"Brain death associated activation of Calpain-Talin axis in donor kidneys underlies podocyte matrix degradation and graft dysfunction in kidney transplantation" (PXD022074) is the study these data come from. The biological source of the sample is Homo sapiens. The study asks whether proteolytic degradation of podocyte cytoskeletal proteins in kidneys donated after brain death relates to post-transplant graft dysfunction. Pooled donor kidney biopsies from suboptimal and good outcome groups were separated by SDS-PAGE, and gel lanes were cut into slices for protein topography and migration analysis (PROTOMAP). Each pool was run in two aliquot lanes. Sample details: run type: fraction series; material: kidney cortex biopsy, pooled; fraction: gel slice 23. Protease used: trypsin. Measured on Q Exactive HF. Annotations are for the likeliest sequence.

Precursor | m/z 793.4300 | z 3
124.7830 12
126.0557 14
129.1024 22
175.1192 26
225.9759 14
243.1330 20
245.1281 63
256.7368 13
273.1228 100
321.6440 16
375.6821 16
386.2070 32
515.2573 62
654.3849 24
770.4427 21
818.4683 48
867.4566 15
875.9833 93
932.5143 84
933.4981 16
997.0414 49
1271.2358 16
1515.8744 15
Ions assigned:
- y1+, 175.12
- y7+, 770.44
- y12++, 654.38
- y15++, 818.47
- y16++, 875.98
- y17++, 932.51
- y18++, 997.04
- b1+, 126.06
- b2+, 273.12
- b3+, 386.21
- b4+, 515.26
- y16-NH3++, 867.46
- a2+, 245.13
- int(LE), 243.13
Call: [Formyl]-PFLELDTNLPANRVPAGLEKR [0.40]
Measured neutral mass: 2377.268 Da